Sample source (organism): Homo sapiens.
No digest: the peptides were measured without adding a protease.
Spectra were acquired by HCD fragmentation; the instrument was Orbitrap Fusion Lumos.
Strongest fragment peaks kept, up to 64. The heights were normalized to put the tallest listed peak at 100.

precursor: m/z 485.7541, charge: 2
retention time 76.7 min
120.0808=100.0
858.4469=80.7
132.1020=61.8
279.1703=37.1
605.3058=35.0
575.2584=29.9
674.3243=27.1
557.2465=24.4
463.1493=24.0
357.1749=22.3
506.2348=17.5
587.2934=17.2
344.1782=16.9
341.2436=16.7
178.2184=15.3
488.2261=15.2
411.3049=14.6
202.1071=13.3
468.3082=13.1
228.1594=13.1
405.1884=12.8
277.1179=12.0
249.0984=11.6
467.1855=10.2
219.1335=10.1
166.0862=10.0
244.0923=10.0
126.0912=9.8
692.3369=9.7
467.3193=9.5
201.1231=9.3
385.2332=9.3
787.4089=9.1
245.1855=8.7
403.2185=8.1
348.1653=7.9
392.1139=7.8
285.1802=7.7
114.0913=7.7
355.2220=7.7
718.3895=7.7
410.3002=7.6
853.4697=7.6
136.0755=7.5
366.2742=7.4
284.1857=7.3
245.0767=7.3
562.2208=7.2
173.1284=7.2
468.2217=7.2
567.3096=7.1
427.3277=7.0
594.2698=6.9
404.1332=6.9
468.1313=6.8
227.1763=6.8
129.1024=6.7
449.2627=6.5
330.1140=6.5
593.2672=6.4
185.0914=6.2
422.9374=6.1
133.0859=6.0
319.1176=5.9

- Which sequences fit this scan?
  [-17.0265]-QHVGTSVFL [almost certain, 99%]

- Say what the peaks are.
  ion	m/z
imm F	120.08
y1	132.10
y2	279.17
b6-H2O	575.26
b7-H2O	674.32
b5	506.23
b5-H2O	488.23
b4	405.19
b2	249.10
b7	692.34
b3	348.17
y1-H2O	114.09
b6	593.27

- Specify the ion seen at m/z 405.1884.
  For m/z 405.1884, the assignment is b4: the first 4 residues (QHVG), charge 1+.

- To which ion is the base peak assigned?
  At m/z 120.0808 the ion is imm F, which denotes the immonium ion of phenylalanine.